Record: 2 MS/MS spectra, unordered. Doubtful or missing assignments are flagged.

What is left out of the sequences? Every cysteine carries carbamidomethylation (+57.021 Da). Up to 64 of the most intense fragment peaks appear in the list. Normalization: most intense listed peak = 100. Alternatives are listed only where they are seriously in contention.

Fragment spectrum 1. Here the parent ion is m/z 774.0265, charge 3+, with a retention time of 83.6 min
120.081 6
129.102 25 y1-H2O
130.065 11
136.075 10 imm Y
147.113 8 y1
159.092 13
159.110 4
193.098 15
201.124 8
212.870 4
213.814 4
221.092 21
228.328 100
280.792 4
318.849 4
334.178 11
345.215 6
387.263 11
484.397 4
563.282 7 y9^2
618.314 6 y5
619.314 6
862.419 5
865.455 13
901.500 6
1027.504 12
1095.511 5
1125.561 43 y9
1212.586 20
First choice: SMQDVVEDYKSKYEDEINK, 0.60

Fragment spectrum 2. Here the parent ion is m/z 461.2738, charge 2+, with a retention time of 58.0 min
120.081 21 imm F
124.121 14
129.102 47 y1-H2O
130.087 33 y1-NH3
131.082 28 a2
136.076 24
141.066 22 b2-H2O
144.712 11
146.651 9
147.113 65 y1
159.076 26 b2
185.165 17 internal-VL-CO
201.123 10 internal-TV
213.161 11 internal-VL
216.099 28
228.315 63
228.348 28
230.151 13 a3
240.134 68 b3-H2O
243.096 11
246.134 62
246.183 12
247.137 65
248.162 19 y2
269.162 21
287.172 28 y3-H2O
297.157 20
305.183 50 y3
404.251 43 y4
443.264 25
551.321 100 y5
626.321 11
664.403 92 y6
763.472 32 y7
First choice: GTVLFVGTK, 0.99
Elemental formula: C43H72N10O12
Intensity explained: 64%
Taxon: Kingella kingae

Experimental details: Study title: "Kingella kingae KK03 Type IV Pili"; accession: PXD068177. The sample originates from Kingella kingae PYKK081. Proteomic identification of proteins in purified type IV pili from wild-type Kingella kingae strain KK03, used to find the minor pilins that make up the pilus. A single pilus preparation was analysed; the rest of the study used genetics, adherence, motility and transformation assays. The sample: strain: KK03; genotype: wild type; material: purified type IV pili; medium: chocolate agar. Digested with trypsin. The instrument used was Orbitrap Exploris 480.